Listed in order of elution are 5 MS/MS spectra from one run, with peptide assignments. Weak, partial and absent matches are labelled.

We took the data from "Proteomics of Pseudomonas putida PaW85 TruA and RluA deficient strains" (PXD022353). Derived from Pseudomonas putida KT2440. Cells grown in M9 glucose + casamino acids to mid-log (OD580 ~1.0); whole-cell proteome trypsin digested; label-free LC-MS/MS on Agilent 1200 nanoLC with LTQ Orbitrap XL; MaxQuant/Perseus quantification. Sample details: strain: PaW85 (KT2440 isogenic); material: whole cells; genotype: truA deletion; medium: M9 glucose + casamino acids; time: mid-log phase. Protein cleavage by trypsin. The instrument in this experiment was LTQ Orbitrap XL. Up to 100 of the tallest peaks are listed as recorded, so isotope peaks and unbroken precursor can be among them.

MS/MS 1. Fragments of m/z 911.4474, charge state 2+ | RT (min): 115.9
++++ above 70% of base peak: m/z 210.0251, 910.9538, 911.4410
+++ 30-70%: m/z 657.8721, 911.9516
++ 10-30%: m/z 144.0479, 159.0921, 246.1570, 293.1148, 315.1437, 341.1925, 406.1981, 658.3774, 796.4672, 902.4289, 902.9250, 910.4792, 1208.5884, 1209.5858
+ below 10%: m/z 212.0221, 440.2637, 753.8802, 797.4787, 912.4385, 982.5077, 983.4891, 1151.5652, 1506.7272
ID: WQANLGPAHFGSDVHGK selected as M+1
Confidence: 0.90
Other candidates: nothing close
PTMs: none
Explained intensity: 34%
Species: Pseudomonas putida
What each peak is: 910.9538: prec 2+, 1208.5884: y12, 902.4289: prec-NH3 2+, 159.0921: imm. W, 341.1925: y3, 902.9250: prec-NH3 2+ isotope, 315.1437: b2, 1209.5858: y12 isotope, 753.8802: y15 2+, 440.2637: y4, 1151.5652: y11

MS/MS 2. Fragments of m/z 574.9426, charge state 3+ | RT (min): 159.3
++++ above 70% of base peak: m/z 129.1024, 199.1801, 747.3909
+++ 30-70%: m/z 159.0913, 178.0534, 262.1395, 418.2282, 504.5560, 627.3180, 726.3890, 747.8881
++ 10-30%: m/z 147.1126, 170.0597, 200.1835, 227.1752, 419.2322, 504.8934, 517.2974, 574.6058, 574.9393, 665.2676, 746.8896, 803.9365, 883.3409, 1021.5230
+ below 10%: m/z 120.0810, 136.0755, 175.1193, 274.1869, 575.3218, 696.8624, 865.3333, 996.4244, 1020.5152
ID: MRDDFMSIVSHEVR selected as M+1
Confidence: 0.90
Other candidates: nothing close
PTMs: none
Explained intensity: 23%
Species: Pseudomonas putida
What each peak is: 627.3180: y5, 726.3890: y6, 883.3409: b7, 574.6058: prec 3+, 574.9393: prec 3+ isotope, 665.2676: b5, 274.1869: y2, 175.1193: y1, 865.3333: b7-H2O, 120.0810: imm. F, 996.4244: b8

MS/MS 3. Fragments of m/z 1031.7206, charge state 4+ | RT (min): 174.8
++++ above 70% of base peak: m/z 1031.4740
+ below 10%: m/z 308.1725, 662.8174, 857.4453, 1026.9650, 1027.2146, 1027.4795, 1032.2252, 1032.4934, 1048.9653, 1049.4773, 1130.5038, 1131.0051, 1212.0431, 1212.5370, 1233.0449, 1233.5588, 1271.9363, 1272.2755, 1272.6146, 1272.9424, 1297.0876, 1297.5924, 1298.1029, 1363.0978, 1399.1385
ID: LRLVEDMPDEQAMGLYYHEEYVDMC[Carbamidomethyl]RGPHVPNTR selected as M+3
Confidence: 0.30
Other candidates: LRLVEDMPDEQ[Deamidated]AMGLYYHEEYVDMC[Carbamidomethyl]RGPHVPNTR selected as M+2 [0.25]
A deamidated peptide is hard to tell from a heavier isotope of the unmodified one.
What each peak is for the first candidate: 1212.5370: y19 2+ isotope, 1297.5924: y21 2+ isotope, 1297.0876: y21 2+, 1131.0051: y18 2+ isotope, 1298.1029: y21 2+ 2nd isotope, 1212.0431: y19 2+, 662.8174: y11 2+, 1130.5038: y18 2+, 857.4453: b7, 1048.9653: y17 2+, 1399.1385: b23 2+

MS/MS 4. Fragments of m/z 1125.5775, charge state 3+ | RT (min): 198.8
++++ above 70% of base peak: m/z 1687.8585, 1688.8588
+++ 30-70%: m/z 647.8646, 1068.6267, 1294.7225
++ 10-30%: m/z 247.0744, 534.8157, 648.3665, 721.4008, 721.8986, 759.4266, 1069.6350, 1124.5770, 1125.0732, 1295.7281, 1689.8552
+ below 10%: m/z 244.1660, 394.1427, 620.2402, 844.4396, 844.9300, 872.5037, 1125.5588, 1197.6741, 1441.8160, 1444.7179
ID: no reliable match

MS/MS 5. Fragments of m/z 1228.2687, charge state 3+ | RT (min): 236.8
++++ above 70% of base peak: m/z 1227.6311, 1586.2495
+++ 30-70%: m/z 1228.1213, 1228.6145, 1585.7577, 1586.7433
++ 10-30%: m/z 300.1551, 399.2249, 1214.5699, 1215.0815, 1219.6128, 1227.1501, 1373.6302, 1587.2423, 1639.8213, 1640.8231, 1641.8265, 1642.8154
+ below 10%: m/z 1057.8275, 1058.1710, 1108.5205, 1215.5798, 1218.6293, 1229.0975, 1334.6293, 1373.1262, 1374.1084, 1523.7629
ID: AEVVLPTGGIWMPDSGDAALWQQVC[Carbamidomethyl]QLRNEGQR selected as M+1
Confidence: 0.60
Other candidates: nothing close
What each peak is: 1586.2495: y28 2+ isotope, 1585.7577: y28 2+, 1586.7433: y28 2+ 2nd isotope, 1587.2423: y28 2+ 3rd isotope, 300.1551: b3, 399.2249: b4, 1215.0815: y21 2+ isotope, 1214.5699: y21 2+, 1373.6302: y23 2+ isotope, 1373.1262: y23 2+, 1215.5798: y21 2+ 2nd isotope, 1108.5205: y19 2+